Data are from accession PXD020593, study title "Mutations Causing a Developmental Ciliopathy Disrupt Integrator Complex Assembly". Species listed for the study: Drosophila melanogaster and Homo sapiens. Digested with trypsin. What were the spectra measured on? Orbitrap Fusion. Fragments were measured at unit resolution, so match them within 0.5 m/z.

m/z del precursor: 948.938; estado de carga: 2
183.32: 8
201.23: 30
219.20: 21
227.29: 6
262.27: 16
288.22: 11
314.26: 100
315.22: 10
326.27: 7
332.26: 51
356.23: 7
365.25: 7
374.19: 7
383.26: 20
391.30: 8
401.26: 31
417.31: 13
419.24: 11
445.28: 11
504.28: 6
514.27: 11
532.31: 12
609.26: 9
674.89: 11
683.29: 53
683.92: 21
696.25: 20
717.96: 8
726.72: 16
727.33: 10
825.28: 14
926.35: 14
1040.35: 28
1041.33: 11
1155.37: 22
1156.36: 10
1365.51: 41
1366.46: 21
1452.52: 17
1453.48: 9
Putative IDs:
  MSLLSPLDNTESSMESR 0.99
Mods: none | Chemical formula: C76H129N21O31S2 | Calculated mass: 1895.8605 Da | Protein: Integrator complex subunit 2 (IntS2, Q9VX31) | Protein positions: 42-58 | Taxon: Drosophila melanogaster | Measured neutral mass: 1895.861 Da | Order taken from the database: M1-S2, P6-L7, S13-M14, S16-R17
Fragment matches: 262.27 is y2; 391.30 is y3; 609.26 is y5; 696.25 is y6; 825.28 is y7; 926.35 is y8; 1040.35 is y9; 1155.37 is y10; 1365.51 is y12; 683.29 is y12 2+; 1452.52 is y13; 726.72 is y13 2+; 219.20 is b2; 332.26 is b3; 445.28 is b4; 532.31 is b5; 374.19 is y3-NH3; 717.96 is y13-H2O 2+; 314.26 is b3-H2O; 514.27 is b5-H2O; 417.31 is a4; 1041.33 is y9 iso1; 1156.36 is y10 iso1; 1366.46 is y12 iso1; 1453.48 is y13 iso1